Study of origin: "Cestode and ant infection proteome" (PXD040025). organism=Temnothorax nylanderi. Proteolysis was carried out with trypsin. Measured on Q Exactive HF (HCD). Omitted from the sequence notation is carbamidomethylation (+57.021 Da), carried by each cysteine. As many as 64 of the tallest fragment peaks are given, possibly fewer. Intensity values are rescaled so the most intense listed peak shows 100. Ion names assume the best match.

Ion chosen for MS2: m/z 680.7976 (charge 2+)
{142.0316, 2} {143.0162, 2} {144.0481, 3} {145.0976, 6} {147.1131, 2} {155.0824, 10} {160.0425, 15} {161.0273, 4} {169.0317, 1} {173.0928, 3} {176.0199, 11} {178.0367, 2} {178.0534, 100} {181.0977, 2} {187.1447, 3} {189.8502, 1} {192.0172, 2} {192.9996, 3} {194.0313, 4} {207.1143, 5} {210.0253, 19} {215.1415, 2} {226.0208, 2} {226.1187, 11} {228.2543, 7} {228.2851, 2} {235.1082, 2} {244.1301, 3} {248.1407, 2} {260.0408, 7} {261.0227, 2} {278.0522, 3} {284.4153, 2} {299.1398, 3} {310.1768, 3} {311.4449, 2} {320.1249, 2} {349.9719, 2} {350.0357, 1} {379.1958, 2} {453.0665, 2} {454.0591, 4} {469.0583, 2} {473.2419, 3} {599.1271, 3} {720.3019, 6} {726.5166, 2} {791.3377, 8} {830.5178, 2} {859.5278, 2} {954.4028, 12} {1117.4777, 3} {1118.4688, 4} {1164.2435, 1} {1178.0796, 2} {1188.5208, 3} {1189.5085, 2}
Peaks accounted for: 147.1131 (y1), 310.1768 (y2), 473.2419 (y3), 720.3019 (y5), 791.3377 (y6), 954.4028 (y7), 1117.4777 (y8), 1188.5208 (y9), 173.0928 (b2), 244.1301 (b3), 155.0824 (b2-H2O), 226.1187 (b3-H2O), 145.0976 (a2)
Putative IDs:
1. ATAYYASCYYK, probability 0.99
PTMs: only the fixed ones; Calculated monoisotopic mass: 1359.5805 Da; Precursor error: +0.1 ppm; Bond coverage: 8 of 10; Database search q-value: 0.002; Order taken from the database: A1-T2, S7-C8